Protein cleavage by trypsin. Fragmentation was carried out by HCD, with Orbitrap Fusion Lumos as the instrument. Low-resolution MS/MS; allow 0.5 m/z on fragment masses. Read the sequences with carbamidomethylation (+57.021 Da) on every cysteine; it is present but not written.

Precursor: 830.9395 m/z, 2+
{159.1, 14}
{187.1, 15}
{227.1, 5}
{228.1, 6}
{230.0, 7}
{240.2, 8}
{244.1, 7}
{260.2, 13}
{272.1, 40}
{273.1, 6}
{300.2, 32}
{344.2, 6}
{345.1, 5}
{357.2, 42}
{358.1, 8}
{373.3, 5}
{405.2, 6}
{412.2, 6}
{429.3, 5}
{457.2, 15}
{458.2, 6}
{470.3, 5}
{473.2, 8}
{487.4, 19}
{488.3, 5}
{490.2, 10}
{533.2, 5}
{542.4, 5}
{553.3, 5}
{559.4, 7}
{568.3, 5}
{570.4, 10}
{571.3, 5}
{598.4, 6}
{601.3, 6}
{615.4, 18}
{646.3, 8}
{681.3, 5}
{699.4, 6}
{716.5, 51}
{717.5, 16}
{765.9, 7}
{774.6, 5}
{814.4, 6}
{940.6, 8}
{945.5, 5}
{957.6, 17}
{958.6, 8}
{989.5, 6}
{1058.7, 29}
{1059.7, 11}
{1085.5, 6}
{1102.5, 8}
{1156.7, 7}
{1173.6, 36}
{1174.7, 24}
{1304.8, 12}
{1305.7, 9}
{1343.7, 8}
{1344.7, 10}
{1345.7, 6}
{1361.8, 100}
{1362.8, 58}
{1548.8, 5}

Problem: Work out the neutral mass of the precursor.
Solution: Result 1659.864 Da; calc: (m/z − 1.00728) × 2.

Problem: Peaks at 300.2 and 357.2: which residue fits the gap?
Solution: Observed difference: 57.0. Matching residue: glycine (G). Residue mass: 57.0.

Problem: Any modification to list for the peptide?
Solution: None.

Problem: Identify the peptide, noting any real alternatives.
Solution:
* LWGMDTQITQNIIK (high)

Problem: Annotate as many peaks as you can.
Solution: 1361.8 = y12, 1362.8 = y12 iso1, 716.5 = y6, 357.2 = b3, 272.1 = a2, 1173.6 = y10, 300.2 = b2, 1058.7 = y9, 487.4 = y4, 615.4 = y5, 957.6 = y8, 717.5 = y6 iso1, 159.1 = imm(W), 260.2 = y2, 1304.8 = y11, 1059.7 = y9 iso1, 1344.7 = y12-NH3, 1305.7 = y11 iso1, 358.1 = b3 iso1, 1343.7 = y12-H2O, 958.6 = y8 iso1, 940.6 = y8-NH3, 814.4 = b7-H2O, 598.4 = y5-NH3, 1345.7 = y12-NH3 iso1, 699.4 = y6-NH3, 945.5 = b8, 373.3 = y3, 681.3 = y12(2+), 774.6 = y13(2+)